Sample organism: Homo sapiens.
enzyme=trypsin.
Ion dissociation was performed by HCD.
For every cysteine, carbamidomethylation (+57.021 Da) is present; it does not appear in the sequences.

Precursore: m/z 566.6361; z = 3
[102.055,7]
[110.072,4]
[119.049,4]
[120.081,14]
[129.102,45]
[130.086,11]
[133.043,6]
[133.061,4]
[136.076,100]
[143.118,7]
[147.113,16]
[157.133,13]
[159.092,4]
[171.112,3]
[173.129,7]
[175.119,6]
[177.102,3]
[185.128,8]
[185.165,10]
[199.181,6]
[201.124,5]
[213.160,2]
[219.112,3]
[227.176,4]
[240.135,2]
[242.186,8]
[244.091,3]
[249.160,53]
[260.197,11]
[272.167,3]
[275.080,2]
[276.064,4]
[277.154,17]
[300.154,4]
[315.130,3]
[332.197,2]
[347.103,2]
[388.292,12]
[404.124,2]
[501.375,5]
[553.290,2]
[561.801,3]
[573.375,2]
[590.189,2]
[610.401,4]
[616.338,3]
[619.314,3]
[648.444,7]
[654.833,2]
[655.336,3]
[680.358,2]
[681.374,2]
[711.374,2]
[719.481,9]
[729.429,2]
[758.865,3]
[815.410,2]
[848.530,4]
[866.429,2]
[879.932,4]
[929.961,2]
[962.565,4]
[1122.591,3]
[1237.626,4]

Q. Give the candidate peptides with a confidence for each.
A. {"YLLADCNEAFIKIK": 0.99}

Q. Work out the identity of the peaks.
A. imm(E) 102.055; imm(F) 120.081; y1-H2O 129.102; y1-NH3 130.086; imm(C(cam)) 133.043; imm(Y) 136.076; y1 147.113; internal LA-CO 157.133; internal LA 185.128; internal LL-CO 199.181; internal AF 219.112; internal LL 227.176; y2-H2O 242.186; internal NE 244.091; a2 249.160; y2 260.197; internal CN 275.080; internal DC 276.064; b2 277.154; internal LAD 300.154; internal NEA 315.130; internal AFI 332.197; internal ADC 347.103; y3 388.292; internal CNE 404.124; y4 501.375; y9-NH3²⁺ 553.290; y9²⁺ 561.801; y10²⁺ 619.314; y5 648.444; y11²⁺ 654.833; y11²⁺ M+1 655.336; y12²⁺ 711.374; y6 719.481; y7 848.530; y8 962.565; y9 1122.591; y10 1237.626

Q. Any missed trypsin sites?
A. Yes; the enzyme missed 1, after K12.

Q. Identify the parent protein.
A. Double-strand-break repair protein rad21 homolog (RAD21, O60216), residues 73 to 86.

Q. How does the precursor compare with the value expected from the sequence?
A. Calculated m/z: 566.6359; error: +0.4 ppm.

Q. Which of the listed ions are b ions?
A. b2.